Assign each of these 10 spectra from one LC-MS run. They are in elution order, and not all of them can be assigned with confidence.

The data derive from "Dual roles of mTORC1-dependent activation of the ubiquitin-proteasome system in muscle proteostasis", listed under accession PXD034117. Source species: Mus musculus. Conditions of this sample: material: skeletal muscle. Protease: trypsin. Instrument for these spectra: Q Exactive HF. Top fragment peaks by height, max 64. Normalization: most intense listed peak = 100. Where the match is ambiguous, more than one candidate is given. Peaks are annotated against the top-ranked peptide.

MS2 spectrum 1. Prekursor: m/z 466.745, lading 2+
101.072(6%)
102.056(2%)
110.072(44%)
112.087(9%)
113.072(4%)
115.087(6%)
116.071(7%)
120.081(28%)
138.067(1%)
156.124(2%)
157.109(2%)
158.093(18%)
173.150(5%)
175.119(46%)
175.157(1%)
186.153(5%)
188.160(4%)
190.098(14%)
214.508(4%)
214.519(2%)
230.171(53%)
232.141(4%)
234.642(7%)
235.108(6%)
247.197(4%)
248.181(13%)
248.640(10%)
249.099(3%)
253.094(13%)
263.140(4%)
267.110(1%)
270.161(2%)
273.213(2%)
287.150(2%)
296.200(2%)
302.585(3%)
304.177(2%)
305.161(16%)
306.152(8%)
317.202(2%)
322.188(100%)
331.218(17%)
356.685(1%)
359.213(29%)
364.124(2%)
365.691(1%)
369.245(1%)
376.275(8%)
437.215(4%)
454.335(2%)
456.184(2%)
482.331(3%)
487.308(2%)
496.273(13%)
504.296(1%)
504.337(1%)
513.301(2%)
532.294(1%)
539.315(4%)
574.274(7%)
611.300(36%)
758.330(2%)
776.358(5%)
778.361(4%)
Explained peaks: -
Candidate: no reliable match

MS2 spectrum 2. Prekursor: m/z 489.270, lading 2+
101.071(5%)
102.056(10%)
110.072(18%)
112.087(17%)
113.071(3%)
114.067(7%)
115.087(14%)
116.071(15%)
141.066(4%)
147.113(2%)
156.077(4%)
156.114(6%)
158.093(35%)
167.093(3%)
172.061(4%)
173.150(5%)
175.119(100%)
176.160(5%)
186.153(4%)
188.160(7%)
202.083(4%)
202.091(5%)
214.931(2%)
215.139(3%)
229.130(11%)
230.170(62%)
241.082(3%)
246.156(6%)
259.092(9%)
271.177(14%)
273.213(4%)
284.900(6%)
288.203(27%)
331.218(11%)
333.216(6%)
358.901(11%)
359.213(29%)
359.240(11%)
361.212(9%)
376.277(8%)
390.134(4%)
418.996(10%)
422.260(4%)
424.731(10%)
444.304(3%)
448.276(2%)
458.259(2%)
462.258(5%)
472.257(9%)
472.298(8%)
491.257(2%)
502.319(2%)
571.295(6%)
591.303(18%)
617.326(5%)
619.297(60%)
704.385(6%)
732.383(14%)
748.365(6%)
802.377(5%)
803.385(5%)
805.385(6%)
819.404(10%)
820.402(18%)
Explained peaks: -
Candidate: no reliable match

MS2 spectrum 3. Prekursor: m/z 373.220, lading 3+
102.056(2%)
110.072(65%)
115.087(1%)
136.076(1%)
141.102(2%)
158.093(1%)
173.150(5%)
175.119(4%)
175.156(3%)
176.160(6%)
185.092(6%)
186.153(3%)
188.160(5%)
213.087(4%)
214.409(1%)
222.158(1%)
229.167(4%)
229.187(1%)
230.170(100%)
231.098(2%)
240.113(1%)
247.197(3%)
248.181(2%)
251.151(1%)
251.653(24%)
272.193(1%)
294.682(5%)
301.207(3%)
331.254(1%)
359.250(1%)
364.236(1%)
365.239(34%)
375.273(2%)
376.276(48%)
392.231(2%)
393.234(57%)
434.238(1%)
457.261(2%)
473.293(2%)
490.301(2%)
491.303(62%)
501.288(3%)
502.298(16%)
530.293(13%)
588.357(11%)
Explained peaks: -
Candidate: none found

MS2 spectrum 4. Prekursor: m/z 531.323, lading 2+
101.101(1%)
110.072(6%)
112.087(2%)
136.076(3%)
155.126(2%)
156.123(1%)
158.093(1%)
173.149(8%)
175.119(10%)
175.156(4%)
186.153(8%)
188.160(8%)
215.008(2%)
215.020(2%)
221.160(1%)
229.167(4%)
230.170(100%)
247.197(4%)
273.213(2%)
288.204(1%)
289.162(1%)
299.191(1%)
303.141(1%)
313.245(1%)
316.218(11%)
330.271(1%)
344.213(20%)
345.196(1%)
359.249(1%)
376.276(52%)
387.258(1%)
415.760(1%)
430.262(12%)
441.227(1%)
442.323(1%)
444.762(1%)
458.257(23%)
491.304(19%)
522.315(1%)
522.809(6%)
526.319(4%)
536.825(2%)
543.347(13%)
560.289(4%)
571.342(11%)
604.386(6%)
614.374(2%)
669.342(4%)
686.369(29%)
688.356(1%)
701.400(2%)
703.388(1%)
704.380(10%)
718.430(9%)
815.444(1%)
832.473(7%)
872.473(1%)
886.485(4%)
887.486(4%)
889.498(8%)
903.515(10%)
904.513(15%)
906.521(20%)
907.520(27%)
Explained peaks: -
Candidate: none found

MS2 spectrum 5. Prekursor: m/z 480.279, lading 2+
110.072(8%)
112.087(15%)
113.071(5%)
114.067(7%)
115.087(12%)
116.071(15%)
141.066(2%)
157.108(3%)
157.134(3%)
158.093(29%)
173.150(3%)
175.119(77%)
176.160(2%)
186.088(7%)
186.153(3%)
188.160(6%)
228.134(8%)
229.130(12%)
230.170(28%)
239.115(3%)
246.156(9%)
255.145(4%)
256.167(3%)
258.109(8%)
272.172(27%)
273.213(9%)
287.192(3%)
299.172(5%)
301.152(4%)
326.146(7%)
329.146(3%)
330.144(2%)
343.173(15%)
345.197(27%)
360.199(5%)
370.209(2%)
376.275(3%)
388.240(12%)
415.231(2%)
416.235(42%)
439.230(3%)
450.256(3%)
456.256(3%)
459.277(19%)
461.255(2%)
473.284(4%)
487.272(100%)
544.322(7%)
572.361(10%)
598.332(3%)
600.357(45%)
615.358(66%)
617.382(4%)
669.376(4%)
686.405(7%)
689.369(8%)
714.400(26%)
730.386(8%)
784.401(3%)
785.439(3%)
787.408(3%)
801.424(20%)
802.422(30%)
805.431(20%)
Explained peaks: -
Candidate: unknown

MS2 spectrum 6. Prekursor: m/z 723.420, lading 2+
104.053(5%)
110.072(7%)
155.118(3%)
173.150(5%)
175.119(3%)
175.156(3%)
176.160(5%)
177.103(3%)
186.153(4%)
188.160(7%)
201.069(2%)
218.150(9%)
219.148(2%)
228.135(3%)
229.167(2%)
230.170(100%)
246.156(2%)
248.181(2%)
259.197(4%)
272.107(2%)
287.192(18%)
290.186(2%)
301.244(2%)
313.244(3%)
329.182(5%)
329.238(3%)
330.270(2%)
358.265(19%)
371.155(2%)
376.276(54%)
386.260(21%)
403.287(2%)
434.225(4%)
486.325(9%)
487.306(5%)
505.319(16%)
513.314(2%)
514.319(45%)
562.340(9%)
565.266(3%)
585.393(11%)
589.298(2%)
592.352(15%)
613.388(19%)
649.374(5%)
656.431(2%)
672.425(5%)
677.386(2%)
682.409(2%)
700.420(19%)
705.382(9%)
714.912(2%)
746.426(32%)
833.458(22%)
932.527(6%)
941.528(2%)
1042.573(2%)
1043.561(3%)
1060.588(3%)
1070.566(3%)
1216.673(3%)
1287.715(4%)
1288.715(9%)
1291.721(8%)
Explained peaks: -
Candidate: no peptide assigned

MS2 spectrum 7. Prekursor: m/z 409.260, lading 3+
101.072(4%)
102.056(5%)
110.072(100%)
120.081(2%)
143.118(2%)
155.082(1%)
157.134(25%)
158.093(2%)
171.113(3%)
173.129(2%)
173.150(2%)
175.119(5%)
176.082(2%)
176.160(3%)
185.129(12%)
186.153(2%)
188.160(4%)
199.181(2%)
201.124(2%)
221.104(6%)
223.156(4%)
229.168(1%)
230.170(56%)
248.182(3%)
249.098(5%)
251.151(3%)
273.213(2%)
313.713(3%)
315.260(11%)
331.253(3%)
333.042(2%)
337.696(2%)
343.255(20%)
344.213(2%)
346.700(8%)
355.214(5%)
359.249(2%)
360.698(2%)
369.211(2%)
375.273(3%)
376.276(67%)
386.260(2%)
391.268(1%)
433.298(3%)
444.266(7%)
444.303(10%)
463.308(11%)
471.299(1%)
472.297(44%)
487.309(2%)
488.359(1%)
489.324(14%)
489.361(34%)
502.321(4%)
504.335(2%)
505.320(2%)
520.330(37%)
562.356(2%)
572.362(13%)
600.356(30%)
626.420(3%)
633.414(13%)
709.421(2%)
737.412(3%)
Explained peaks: -
Candidate: unidentified

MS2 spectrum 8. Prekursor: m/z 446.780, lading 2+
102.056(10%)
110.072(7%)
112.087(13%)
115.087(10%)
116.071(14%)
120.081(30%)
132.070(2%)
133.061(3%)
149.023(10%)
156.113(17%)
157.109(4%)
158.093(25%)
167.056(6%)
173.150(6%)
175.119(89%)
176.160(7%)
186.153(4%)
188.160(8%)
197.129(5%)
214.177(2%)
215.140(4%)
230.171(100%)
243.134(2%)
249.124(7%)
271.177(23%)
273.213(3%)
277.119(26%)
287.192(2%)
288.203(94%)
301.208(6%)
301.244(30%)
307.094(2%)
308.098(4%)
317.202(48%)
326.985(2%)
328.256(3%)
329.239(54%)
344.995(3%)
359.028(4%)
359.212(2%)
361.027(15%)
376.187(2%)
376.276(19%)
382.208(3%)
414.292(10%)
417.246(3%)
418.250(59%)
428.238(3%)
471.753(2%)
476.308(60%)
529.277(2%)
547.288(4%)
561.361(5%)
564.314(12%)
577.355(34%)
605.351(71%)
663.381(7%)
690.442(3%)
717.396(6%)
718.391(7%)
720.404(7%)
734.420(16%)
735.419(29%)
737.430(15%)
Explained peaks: -
Candidate: unidentified

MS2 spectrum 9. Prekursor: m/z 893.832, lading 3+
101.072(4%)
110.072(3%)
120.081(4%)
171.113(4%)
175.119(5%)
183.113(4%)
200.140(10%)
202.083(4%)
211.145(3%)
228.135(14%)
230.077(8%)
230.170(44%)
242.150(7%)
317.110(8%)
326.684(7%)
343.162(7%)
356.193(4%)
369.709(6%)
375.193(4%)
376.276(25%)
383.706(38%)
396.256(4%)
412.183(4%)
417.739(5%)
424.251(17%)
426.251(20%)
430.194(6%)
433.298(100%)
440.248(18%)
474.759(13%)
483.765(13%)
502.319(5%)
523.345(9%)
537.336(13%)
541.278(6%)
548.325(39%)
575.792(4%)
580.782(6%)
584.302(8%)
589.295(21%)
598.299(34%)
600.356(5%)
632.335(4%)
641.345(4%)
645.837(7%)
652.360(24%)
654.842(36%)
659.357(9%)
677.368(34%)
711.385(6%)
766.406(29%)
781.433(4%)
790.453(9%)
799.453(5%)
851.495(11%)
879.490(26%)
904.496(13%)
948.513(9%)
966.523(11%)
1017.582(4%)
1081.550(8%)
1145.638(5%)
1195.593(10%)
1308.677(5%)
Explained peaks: -
Candidate: no peptide assigned
Part of the spectrum fits: [+229.1629]-GHLDNISNNLLIGAINIENGK[+229.1629] (3+, m/z 893.18): y1+ 376.276, b2+ 424.251, y2+ 433.298, b3+ 537.336, b4+ 652.360, b5+ 766.406, b6+ 879.490, b7+ 966.523

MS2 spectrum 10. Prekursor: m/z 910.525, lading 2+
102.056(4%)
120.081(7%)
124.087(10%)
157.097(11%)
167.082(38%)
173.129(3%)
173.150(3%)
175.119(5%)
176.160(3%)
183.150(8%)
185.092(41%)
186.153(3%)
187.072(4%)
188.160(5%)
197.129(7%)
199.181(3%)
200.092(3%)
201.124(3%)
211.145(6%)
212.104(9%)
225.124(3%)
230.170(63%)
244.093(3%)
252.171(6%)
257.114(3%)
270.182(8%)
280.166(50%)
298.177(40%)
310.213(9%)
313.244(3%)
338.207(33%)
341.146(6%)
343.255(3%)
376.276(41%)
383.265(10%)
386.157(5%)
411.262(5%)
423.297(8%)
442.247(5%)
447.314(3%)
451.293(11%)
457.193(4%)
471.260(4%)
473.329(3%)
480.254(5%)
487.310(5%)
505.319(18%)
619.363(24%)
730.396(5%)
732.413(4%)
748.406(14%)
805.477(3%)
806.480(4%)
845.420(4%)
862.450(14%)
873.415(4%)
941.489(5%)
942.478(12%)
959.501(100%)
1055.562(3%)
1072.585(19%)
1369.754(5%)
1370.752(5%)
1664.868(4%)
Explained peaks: -
Candidate: unidentified